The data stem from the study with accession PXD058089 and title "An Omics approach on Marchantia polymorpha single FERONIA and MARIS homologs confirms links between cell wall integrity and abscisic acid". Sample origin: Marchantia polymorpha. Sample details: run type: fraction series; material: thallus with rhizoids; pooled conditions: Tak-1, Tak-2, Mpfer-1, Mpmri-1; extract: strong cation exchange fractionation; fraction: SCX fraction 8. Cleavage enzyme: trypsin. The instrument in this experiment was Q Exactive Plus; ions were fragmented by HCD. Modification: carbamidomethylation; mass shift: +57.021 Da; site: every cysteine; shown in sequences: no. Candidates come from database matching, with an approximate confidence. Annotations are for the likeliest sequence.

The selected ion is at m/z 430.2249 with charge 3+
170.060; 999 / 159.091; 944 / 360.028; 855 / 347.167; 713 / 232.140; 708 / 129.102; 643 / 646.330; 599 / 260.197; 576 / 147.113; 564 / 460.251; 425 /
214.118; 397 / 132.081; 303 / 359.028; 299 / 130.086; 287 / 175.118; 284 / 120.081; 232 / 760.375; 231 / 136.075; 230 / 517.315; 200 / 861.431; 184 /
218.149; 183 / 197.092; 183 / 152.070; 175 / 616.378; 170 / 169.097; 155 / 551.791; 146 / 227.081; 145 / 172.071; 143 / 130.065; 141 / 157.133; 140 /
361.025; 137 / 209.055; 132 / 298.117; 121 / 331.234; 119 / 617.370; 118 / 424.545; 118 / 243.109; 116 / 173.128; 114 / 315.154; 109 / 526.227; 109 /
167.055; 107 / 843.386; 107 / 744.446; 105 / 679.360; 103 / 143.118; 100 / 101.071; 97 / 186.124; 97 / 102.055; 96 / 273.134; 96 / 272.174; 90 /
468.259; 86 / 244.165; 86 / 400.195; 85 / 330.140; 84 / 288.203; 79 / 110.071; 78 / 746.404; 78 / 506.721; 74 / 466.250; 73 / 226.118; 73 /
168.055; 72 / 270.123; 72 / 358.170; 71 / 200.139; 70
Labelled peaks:
| m/z | ion |
|---|---|
| 159.091 | immonium W |
| 129.102 | y1-H2O+ |
| 260.197 | y2+ |
| 147.113 | y1+ |
| 130.086 | y1-NH3+ |
| 861.431 | y7+ |
| 551.791 | y10++ |
| 424.545 | prec-NH3+++ |
| 102.055 | immonium E |
| 746.404 | y6+ |
| 506.721 | b9-NH3++ |
| 358.170 | NKD internal |
Peptide candidates:
#1 WGALDENKDLK (confidence 0.90)
Chemical formula: C57H89N15O19
Theoretical neutral mass: 1287.6459 Da
Precursor error: +5.4 ppm
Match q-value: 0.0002
Order not fixed by the main ion series: G2-L4, E6-D9